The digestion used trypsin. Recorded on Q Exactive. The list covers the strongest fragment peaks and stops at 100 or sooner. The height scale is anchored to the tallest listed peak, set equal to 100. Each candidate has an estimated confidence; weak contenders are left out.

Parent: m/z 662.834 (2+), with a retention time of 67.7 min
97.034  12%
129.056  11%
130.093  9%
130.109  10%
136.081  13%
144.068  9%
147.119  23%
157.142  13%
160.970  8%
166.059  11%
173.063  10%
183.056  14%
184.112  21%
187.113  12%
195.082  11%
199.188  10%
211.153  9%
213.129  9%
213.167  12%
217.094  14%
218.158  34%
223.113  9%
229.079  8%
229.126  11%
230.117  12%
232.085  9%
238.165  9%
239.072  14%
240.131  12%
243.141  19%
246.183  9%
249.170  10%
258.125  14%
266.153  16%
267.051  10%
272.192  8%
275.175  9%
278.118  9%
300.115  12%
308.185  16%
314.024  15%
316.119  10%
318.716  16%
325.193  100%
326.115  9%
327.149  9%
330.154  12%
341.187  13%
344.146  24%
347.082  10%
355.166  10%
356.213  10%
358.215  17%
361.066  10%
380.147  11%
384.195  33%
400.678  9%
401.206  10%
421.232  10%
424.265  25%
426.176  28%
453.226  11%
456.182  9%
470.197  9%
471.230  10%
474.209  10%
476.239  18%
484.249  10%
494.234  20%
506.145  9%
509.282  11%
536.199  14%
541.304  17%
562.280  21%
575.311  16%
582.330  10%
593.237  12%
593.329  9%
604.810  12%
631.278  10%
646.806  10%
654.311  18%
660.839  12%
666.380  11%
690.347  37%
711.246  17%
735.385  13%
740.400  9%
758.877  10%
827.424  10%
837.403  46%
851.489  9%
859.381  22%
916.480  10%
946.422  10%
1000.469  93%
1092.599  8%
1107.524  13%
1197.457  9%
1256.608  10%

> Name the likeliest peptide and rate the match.
NPIYFDVEEAK (confidence 0.99)

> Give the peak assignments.
mz,ion
147.119,y1
218.158,y2
476.239,y4
575.311,y5
690.347,y6
837.403,y7
1000.469,y8
325.193,b3
1107.524,b9
130.093,y1-NH3
195.082,b2-NH3
471.230,b4-NH3
184.112,a2
654.311,parent-NH3++
344.146,int DVE
426.176,int YFD
735.385,int PIYFDV